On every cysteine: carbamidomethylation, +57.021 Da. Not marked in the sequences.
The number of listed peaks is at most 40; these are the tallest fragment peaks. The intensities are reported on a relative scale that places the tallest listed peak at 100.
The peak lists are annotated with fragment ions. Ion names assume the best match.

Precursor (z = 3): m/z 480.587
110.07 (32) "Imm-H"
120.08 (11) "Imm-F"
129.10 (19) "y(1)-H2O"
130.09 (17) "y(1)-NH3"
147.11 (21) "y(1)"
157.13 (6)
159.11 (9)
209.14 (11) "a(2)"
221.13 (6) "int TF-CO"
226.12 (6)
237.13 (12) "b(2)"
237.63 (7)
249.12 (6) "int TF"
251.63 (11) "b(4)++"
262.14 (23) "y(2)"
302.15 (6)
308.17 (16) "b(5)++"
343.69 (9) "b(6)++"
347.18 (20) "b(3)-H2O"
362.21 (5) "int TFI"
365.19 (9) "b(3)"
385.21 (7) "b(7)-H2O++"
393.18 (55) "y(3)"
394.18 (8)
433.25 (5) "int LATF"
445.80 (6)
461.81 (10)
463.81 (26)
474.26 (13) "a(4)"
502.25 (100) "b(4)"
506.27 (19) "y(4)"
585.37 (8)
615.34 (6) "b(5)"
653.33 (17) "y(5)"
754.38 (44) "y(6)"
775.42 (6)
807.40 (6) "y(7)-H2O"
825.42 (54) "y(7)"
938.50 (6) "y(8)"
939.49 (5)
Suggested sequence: HVQHLATFIMDK
Confidence: high, 99%
Alternative assignments: nothing close
Matched intensity: 84%
Protein match: Epidermal growth factor receptor kinase substrate 8-like protein 2 (EPS8L2, Q9H6S3)
Location: 53-64

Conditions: The sample originates from Homo sapiens. Spectra were acquired by HCD fragmentation.